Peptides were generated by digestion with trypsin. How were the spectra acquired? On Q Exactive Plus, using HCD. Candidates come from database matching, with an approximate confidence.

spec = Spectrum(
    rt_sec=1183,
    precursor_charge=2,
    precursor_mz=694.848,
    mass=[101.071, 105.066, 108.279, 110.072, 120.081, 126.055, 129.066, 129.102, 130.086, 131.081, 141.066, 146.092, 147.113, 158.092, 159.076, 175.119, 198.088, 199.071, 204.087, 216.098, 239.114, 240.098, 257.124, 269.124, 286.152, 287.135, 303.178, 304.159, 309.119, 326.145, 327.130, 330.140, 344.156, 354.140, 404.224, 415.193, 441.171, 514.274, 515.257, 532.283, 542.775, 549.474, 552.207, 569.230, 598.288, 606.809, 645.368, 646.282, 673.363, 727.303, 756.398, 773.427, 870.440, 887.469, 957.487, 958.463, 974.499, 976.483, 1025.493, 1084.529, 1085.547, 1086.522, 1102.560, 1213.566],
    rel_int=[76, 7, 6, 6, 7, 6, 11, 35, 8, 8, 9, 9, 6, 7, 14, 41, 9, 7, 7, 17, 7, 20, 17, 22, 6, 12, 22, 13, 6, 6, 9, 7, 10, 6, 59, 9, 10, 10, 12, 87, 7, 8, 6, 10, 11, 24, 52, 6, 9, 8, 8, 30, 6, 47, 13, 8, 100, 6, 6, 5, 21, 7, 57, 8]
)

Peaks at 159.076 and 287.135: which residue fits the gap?
Gap 128.059: glutamine (Q), residue mass 128.059.

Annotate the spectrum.
101.07 [imm Q] | 131.08 [a2] | 141.07 [b2-18] | 158.09 [y1-17] | 159.08 [b2] | 175.12 [y1] | 198.09 [internal-SQ-18] | 216.10 [internal-SQ] | 257.12 [internal-QQ] | 269.12 [b3-18] | 286.15 [y2-17] | 287.14 [b3] | 303.18 [y2] | 326.15 [internal-SQQ-18] | 330.14 [internal-QSN] | 344.16 [internal-SQQ] | 404.22 [y3] | 415.19 [b4] | 514.27 [y4-18] | 515.26 [y4-17] | 532.28 [y4] | 542.78 [y9-18^2] | 606.81 [y10-18^2] | 645.37 [y5] | 727.30 [b7-17] | 756.40 [y6-17] | 773.43 [y6] | 870.44 [y7-17] | 887.47 [y7] | 974.50 [y8] | 1086.52 [b10] | 1102.56 [y9]

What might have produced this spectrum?
ASQQSNQIQTQR [secure]

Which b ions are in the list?
b2, b3, b4 and b10.

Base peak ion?
The ion observed at m/z 974.499 is y8. It represents the last 8 residues (SNQIQTQR), charge 1+.

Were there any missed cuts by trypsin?
No.

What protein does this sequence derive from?
CTD small phosphatase-like protein 2 (CTDSPL2, Q05D32), residues 8 to 19.